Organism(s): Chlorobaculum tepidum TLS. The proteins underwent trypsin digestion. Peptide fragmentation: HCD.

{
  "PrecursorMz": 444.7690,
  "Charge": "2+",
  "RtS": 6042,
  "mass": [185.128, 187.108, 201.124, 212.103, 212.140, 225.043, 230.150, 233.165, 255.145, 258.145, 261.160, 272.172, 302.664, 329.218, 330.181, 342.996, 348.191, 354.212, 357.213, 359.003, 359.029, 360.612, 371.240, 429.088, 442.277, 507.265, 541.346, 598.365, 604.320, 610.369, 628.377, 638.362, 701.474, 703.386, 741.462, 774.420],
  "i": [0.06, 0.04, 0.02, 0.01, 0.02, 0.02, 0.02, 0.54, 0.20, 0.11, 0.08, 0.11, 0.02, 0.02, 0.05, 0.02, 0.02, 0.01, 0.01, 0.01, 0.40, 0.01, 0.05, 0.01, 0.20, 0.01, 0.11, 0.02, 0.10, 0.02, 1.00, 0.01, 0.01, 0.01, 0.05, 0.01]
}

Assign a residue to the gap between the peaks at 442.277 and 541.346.
Taking the difference yields 99.069, in agreement with valine (V), residue mass 99.068.

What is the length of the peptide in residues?
Residues: 8.

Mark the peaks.
272.172 y(2), 371.240 y(3), 442.277 y(4), 541.346 y(5), 628.377 y(6), 741.462 y(7), 261.160 b(2), 348.191 b(3), 255.145 y(2)-NH3, 354.212 y(3)-NH3, 610.369 y(6)-H2O, 330.181 b(3)-H2O, 233.165 a(2), 187.108 SV internal, 201.124 IS internal, 258.145 SVA internal, 357.213 SVAV internal

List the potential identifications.
#1 FISVAVPR (99%)

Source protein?
Large ribosomal subunit protein uL5 (rplE, Q8KAI4), residues 104 to 111.

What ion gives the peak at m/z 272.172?
m/z: 272.172 | Ion: y(2) | Description: the last 2 residues (PR), charge 1+

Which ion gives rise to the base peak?
For m/z 628.377, the assignment is y(6): the last 6 residues (SVAVPR), charge 1+.